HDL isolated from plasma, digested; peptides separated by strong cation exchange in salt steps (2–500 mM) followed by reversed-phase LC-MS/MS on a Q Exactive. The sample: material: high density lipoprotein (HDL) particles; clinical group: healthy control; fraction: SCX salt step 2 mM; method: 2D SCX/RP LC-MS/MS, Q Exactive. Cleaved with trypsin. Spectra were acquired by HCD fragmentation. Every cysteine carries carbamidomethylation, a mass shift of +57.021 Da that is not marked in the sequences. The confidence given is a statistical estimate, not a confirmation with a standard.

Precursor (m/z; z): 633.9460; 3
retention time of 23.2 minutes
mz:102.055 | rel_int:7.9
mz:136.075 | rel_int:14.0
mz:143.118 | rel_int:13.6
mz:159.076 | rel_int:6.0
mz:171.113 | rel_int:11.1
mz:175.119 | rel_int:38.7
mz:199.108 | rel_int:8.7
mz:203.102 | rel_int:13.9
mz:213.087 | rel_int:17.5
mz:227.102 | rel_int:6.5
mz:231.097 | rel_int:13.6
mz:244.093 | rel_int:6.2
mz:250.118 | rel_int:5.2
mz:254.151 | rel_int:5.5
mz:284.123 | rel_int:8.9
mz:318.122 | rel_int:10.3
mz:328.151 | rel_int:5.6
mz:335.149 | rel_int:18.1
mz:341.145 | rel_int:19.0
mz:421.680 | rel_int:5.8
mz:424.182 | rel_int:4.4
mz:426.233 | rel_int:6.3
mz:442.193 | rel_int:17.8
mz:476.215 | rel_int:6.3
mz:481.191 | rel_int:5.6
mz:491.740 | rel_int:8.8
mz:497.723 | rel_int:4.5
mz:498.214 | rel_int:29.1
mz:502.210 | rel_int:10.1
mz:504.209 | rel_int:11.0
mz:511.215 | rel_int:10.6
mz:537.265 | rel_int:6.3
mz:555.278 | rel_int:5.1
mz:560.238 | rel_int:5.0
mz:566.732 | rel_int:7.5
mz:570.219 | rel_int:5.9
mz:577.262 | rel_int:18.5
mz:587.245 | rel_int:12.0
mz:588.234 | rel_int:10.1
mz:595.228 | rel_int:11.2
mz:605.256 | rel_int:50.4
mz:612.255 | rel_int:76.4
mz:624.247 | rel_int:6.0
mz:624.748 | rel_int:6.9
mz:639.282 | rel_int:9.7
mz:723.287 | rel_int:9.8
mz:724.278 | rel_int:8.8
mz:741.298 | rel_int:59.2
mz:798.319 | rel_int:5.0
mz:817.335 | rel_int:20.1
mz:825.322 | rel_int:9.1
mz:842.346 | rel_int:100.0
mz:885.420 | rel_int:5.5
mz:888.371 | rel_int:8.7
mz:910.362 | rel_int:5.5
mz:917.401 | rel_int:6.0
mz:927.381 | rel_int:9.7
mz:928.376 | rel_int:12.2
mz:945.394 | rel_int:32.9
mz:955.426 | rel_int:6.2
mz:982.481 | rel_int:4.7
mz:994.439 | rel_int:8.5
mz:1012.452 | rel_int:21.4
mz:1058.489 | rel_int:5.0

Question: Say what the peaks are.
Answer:
- 102.055: immonium E
- 136.075: immonium Y
- 171.113: a2
- 175.119: y1
- 199.108: b2
- 203.102: int TE-28
- 213.087: int PN[Deamidated]
- 227.102: int PE
- 231.097: int TE
- 244.093: int EN
- 284.123: int PN[Deamidated]A
- 318.122: y2-17
- 328.151: b3
- 335.149: y2
- 341.145: int PEN
- 421.680: y6^2
- 424.182: b4-18
- 442.193: b4
- 481.191: y3-17
- 497.723: y8-18^2
- 498.214: y3
- 504.209: int PENY
- 555.278: int PN[Deamidated]AGLT
- 577.262: a5
- 587.245: b5-18
- 588.234: b5-17
- 595.228: y4-17
- 605.256: b5
- 612.255: y4
- 639.282: y11-18^2
- 723.287: y5-18
- 724.278: y5-17
- 741.298: y5
- 817.335: b7
- 825.322: y6-17
- 842.346: y6
- 888.371: b8
- 917.401: a9
- 927.381: b9-18
- 928.376: b9-17
- 945.394: b9
- 955.426: y7
- 994.439: y8-18
- 1012.452: y8

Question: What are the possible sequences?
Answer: TPENYPN[Deamidated]AGLTENYCR, 0.99

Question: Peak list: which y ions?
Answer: y1, y2, y3, y4, y5, y6, y7 and y8.